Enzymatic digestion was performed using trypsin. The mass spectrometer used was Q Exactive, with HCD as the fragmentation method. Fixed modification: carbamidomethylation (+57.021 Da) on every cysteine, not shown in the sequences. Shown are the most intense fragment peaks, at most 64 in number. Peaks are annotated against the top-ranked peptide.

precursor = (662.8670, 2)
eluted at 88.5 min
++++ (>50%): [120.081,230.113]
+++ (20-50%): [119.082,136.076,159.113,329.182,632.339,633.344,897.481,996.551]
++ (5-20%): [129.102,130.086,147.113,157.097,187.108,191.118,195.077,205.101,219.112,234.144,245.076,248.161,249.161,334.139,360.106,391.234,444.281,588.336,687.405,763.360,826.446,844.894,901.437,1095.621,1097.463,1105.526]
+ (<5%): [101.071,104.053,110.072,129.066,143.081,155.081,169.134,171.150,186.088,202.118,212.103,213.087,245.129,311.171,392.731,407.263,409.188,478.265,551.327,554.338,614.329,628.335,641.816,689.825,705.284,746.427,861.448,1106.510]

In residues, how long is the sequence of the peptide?
Number of residues: 12.

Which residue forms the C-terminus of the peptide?
Lysine (K).

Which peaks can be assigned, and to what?
b2 = 230.11, imm F = 120.08, b3 = 329.18, y9 = 996.55, y8 = 897.48, y10 = 1095.62, y7 = 826.45, y1 = 147.11, y1-H2O = 129.10, b9-NH3 = 901.44, y1-NH3 = 130.09, y3 = 407.26, b2-H2O = 212.10, imm Q = 101.07, y4 = 554.34, a2 = 202.12, int(NFF) = 409.19, b3-H2O = 311.17, b2-NH3 = 213.09, int(AG) = 129.07

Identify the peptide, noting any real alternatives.
- TQVVAGTNFFIK (99%)